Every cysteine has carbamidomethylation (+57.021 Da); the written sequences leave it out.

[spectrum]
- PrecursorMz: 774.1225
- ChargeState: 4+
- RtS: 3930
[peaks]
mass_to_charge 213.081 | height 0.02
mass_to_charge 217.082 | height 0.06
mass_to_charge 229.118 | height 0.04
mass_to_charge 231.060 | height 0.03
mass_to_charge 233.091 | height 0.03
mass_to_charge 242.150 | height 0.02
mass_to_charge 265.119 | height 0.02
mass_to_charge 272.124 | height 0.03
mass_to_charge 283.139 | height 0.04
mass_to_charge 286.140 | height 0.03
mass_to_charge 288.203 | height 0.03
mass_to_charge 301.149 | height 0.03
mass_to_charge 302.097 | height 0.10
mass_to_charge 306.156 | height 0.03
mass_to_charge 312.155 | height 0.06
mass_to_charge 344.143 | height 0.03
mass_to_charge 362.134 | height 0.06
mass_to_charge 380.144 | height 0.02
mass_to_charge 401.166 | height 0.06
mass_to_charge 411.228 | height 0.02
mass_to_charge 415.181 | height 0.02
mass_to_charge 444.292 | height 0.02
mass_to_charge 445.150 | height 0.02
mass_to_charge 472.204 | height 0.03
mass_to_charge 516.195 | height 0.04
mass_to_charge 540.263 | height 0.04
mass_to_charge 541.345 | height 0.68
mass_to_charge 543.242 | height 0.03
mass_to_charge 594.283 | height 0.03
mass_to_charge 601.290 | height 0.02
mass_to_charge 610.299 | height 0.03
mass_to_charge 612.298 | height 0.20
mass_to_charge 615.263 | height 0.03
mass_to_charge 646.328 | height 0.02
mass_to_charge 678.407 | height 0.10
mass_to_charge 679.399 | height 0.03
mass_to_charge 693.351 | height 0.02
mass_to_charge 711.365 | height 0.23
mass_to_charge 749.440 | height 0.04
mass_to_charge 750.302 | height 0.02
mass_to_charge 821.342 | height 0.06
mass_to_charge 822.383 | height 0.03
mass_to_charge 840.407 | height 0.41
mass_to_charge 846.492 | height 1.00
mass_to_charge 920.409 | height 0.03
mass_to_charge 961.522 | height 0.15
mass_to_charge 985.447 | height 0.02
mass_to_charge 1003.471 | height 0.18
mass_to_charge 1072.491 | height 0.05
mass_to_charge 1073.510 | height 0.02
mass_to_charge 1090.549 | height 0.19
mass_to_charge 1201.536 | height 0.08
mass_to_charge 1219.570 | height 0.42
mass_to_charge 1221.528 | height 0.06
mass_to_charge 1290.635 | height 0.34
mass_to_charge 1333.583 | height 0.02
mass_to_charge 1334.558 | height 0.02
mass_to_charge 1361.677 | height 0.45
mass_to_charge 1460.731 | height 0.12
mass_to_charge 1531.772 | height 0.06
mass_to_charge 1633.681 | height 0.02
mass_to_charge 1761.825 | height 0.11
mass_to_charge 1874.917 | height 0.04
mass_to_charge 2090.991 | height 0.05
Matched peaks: 288.20 is y2, 444.29 is y4, 541.35 is y5, 678.41 is y6, 749.44 is y7, 846.49 is y8, 961.52 is y9, 1090.55 is y10, 610.30 is y11++, 1290.64 is y12, 1361.68 is y13, 1460.73 is y14, 1531.77 is y15, 1761.83 is y17, 1874.92 is y18, 2090.99 is y20, 301.15 is b3, 612.30 is b6, 711.37 is b7, 840.41 is b8, 1003.47 is b9, 283.14 is b3-H2O, 594.28 is b6-H2O, 693.35 is b7-H2O, 1072.49 is b10-H2O, 1201.54 is b11-H2O, 217.08 is internal SE, 229.12 is internal VE, 231.06 is internal DD, 242.15 is internal AVA, 272.12 is internal AAE, 286.14 is internal DAV, 302.10 is internal DDA, 306.16 is internal PAH, 312.16 is internal PDV, 344.14 is internal IDD, 362.13 is internal EYS-H2O, 380.14 is internal EYS, 401.17 is internal DDAV, 415.18 is internal IDDA, 540.26 is internal PDVVE
Leading candidate: N(+0.98)GKPDVVEYSEIDDAVAAEEDPAHPGVLR
Estimated probability: 0.98
Modified residues: deamidation on N1; Molecular formula: C133H205N35O50; Calculated monoisotopic mass: 3092.4575 Da; Intensity explained: 84%; Residues the ladder does not order: N1-K3, P4-V6, S10-E11, G26-V27, L28-R29

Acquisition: Sampled organism(s): Sordaria macrospora. Experimental condition: strain: R19027 (wild type); genotype: wild type; genome: PRJNA391581; material: mycelium; time: 7 days; medium: BMM liquid medium; method: trypsin digestion, pH 8. The proteins had been digested by trypsin.